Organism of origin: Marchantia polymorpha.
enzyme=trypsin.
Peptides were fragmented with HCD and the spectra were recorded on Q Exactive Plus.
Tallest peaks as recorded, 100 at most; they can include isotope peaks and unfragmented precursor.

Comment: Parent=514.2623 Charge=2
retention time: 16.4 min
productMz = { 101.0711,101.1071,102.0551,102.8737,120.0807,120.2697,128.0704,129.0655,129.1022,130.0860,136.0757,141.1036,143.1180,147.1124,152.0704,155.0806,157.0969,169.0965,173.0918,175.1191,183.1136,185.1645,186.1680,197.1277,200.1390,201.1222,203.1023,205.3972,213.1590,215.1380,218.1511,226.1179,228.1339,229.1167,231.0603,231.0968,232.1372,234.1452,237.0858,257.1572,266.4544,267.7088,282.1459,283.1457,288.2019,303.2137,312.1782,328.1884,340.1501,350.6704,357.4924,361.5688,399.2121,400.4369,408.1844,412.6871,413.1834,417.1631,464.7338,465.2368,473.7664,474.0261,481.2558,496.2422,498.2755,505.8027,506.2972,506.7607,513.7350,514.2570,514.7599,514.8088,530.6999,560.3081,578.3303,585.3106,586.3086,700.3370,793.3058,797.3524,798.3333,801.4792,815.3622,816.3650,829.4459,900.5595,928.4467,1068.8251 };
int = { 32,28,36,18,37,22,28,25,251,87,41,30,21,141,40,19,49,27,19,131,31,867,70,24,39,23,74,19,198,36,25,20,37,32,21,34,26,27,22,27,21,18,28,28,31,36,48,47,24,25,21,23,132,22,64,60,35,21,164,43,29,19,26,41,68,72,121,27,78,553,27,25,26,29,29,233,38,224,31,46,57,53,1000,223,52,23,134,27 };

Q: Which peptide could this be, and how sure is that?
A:
* VIDDSVSHR | 0.99

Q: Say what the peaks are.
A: 175.1191 = y1; 312.1782 = y2; 399.2121 = y3; 498.2755 = y4; 585.3106 = y5; 700.3370 = y6; 350.6704 = y6++; 815.3622 = y7; 408.1844 = y7++; 928.4467 = y8; 464.7338 = y8++; 213.1590 = b2; 328.1884 = b3; 481.2558 = y4-NH3; 797.3524 = y7-H2O; 798.3333 = y7-NH3; 185.1645 = a2; 201.1222 = int(ID-CO); 229.1167 = int(ID); 231.0603 = int(DD); 417.1631 = int(DDSV); 186.1680 = a2 isotope; 465.2368 = y8++ isotope; 586.3086 = y5 isotope; 816.3650 = y7 isotope

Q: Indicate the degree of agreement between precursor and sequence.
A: That is an error of +0.6 ppm, since the calculated m/z is 514.2620.

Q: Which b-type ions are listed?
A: b2 and b3.